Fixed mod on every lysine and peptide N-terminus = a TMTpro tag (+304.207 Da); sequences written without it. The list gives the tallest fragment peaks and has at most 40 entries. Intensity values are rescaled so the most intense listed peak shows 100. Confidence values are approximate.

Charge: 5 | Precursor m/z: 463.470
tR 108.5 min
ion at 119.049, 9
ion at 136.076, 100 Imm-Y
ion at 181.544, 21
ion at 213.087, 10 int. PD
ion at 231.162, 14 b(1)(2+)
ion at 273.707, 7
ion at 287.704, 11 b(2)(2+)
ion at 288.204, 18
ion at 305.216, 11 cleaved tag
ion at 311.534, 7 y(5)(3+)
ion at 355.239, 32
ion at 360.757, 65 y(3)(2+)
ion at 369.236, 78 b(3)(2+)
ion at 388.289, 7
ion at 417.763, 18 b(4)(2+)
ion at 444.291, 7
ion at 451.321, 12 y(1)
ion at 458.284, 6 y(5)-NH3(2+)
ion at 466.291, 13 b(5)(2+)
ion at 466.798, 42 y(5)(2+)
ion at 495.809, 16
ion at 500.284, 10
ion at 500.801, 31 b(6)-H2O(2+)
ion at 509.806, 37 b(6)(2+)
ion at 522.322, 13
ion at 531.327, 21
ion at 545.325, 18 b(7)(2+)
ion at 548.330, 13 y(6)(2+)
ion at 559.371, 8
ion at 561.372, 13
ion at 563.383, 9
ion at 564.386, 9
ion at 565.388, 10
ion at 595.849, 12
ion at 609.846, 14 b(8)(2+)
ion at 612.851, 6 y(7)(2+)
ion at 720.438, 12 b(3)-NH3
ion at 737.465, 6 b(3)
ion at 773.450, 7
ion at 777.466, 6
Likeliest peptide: RLYPPSAEYPDLRK - near certain
Formula: C94[13C]14H171N23[15N]4O28; Calculated monoisotopic mass: 2312.3138 Da; Matched intensity: 69%; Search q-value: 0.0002

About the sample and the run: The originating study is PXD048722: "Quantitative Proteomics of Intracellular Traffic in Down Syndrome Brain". Species sampled: Mus musculus. Experimental condition: strain: Ts65Dn x B6C3F1 offspring; material: cerebral cortex synaptic fraction; extract: Triton-insoluble synaptic fraction. The peptides come from proteins digested with trypsin. Mass spectrometer used: Orbitrap Fusion.